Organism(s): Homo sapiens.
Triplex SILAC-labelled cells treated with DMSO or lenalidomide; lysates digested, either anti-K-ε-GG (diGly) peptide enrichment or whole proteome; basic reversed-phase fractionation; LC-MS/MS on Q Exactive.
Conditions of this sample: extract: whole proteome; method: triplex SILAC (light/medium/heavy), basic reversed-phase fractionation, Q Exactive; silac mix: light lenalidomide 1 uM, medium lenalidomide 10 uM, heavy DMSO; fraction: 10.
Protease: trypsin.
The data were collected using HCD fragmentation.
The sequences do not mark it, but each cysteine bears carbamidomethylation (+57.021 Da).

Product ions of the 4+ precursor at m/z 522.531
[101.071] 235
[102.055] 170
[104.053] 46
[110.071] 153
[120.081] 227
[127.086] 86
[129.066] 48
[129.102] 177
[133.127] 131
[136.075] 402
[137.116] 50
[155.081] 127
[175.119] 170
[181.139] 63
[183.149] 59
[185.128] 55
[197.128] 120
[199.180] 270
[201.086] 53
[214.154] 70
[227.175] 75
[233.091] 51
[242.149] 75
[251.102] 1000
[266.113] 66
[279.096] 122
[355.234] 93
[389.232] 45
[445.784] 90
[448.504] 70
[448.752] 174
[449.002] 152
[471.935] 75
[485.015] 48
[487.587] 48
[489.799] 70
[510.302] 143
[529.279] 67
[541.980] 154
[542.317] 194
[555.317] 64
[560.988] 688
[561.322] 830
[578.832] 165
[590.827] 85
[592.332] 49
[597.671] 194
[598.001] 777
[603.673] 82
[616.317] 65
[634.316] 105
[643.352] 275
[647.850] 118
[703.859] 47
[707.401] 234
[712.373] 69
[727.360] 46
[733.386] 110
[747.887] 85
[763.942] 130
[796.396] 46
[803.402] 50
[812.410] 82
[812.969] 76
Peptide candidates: {"DYQGPLKEHEVTIFVRR": "very strong"}
Modifications: none
Chemical formula: C94H147N27O27
Bond coverage: 10 of 16
From protein: ATP-citrate synthase (ACLY, P53396)
Stretches of unproven order: D1-Y2, V11-R16
Matched peaks: Q immonium = 101.071, E immonium = 102.055, H immonium = 110.071, F immonium = 120.081, internal GP-CO = 127.086, Y immonium = 136.075, internal GP = 155.081, y1 = 175.119, a2 = 251.102, b2 = 279.096, y7++ = 445.784, y11+++ = 471.935, y8++ = 510.302, y13+++ = 541.980, y13+++ M+1 = 542.317, y14+++ = 560.988, y14+++ M+1 = 561.322, y9++ = 578.832, y15+++ = 603.673, y10++ = 643.352, y11++ = 707.401, y12++ = 763.942